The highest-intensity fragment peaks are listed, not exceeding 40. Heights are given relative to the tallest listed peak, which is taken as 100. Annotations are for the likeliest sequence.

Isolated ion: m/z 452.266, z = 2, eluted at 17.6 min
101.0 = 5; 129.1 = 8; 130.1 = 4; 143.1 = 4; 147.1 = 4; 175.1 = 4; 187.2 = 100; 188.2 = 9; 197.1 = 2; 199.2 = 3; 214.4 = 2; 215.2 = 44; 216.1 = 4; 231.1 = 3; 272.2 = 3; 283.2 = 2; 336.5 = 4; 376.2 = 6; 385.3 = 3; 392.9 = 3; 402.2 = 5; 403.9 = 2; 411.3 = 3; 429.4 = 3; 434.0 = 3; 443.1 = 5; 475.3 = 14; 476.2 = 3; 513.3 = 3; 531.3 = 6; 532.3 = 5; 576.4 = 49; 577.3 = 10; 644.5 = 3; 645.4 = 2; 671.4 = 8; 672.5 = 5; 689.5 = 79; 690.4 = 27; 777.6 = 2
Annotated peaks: y1 +R = 175.1, y3 +NS = 376.2, y4 +V = 475.3, y5 +T = 576.4, y6 +L = 689.5, b2 +TL = 215.2, b4 +LT = 429.4, y6-18 = 671.4, b2-18 = 197.1, b4-18 = 411.3, a2 = 187.2, y4+i = 476.2, y5+i = 577.3, y6+i = 690.4
Best candidate: TLLTVNSR, 0.99
Calculated mass: 902.5185 Da
Share of listed intensity explained: 78%
Cleavages seen: 5 of 7
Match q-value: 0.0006
Protein match: Large ribosomal subunit protein uL18 (rplE, F4BZU4)
Protein positions: 58-65
Measured neutral mass: 902.517 Da

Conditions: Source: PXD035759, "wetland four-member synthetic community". Enzymatic digestion was performed using trypsin. Fragmentation: HCD; instrument: LTQ Orbitrap Elite. Fragment m/z values are accurate only to about 0.5.